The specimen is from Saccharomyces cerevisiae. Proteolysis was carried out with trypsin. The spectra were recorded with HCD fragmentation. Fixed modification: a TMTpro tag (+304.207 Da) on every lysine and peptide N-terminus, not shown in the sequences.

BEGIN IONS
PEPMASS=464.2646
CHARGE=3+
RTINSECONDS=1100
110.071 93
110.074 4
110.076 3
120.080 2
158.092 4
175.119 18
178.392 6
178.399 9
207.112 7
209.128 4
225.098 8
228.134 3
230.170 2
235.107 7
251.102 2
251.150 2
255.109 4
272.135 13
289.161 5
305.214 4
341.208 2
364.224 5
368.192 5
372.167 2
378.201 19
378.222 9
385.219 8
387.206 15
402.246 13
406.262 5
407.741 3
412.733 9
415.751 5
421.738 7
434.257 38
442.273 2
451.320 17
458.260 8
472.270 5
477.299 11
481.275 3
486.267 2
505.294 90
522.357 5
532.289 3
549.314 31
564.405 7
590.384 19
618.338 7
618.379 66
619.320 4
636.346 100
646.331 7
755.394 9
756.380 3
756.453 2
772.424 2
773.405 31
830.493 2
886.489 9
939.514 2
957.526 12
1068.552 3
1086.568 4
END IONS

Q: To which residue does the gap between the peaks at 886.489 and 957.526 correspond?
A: The residue mass of alanine (A) is 71.037, which matches the gap of 71.037.

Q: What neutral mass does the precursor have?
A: That works out to 1389.772 Da: (m/z − 1.00728) × 3.

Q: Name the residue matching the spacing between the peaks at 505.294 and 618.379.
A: For a gap of 113.085, the match is leucine or isoleucine (L/I), with residue mass 113.084.

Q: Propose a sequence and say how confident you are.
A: EALHSFLNR
ID confidence: firm, 99%

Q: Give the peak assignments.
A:
110.071  immonium H
120.080  immonium F
158.092  y1-NH3
175.119  y1
207.112  int SF-CO
225.098  int HS
228.134  int LN
235.107  int SF
251.150  int LH
272.135  y2-NH3
289.161  y2
305.214  intact tag
372.167  int HSF
378.201  y6-H2O^2
378.222  b4^2
385.219  y3-NH3
387.206  y6^2
402.246  y3
406.262  a1
412.733  b5-H2O^2
421.738  b5^2
434.257  b1
458.260  precursor-H2O^3
477.299  a2
486.267  b6-H2O^2
505.294  b2
532.289  y4-NH3
549.314  y4
590.384  a3
618.338  y5-H2O
618.379  b3
619.320  y5-NH3
636.346  y5
755.394  y6-H2O
756.380  y6-NH3
773.405  y6
886.489  y7
939.514  y8-H2O
957.526  y8

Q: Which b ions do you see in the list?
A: b1, b2, b3, b4 and b5.